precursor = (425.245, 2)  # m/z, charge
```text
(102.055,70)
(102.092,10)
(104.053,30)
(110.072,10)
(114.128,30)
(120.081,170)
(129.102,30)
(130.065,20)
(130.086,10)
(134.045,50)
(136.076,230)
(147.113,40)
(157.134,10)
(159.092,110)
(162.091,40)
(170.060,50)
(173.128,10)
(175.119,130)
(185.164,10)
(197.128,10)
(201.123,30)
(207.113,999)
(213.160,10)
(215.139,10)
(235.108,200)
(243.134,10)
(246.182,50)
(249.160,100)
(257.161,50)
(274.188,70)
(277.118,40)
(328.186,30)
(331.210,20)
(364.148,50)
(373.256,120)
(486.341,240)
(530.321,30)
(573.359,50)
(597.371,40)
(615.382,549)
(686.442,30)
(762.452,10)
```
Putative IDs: {"SFELVVR": "99%"}
Modified residues: none
Elemental formula: C39H64N10O11
Monoisotopic mass: 848.4756 Da
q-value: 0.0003
Specificity: one end was not made by the enzyme
Order taken from the database: none
Peak annotations: 102.055 (E immonium); 120.081 (F immonium); 175.119 (y1); 185.164 (int. LV-28); 207.113 (a2); 213.160 (int. LV); 215.139 (int. EL-28); 235.108 (b2); 243.134 (int. EL); 257.161 (y2-17); 274.188 (y2); 277.118 (int. FE); 364.148 (b3); 373.256 (y3); 486.341 (y4); 597.371 (y5-18); 615.382 (y5); 762.452 (y6)

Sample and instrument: Material from Mus musculus was analysed. The sample: material: brain. The protease used was trypsin. Acquisition was done on Q Exactive.